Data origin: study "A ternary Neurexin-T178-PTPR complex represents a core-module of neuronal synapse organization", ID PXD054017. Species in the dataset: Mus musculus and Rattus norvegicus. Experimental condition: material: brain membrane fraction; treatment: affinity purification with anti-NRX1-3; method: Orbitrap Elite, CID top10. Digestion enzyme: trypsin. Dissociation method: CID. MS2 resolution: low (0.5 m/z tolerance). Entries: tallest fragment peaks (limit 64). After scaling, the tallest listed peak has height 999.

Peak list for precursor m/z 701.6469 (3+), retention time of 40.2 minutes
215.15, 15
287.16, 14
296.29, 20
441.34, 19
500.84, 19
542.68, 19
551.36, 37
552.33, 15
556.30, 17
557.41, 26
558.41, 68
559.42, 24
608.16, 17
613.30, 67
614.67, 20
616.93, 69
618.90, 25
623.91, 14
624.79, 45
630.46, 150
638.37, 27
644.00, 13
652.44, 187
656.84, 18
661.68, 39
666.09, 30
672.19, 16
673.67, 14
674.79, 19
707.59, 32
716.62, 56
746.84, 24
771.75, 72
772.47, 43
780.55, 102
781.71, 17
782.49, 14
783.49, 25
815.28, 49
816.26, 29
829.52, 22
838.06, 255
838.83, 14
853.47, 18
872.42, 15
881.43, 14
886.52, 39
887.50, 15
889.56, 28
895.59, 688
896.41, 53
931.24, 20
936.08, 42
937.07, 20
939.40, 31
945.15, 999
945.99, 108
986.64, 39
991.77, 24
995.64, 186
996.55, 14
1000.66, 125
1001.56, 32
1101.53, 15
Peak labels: 551.36 (y10(2+)), 613.30 (y5), 616.93 (y11(2+)), 630.46 (y17(3+)), 652.44 (y12(2+)), 716.62 (y13(2+)), 780.55 (y14(2+)), 815.28 (y7), 816.26 (y7 iso1), 838.06 (y15(2+)), 895.59 (y16(2+)), 945.15 (y17(2+)), 995.64 (y18(2+)), 1000.66 (y9), 1001.56 (y9 iso1)
Likeliest peptide: LTVDDQQAMTGQMAGDHT(fo)R [85%]
Molecular formula: C83H135N27O33S2 | Calculated monoisotopic mass: 2101.9157 Da | Error: +1.5 ppm | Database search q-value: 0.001 | Residues the ladder does not order: G11-Q12, M13-A14, G15-R19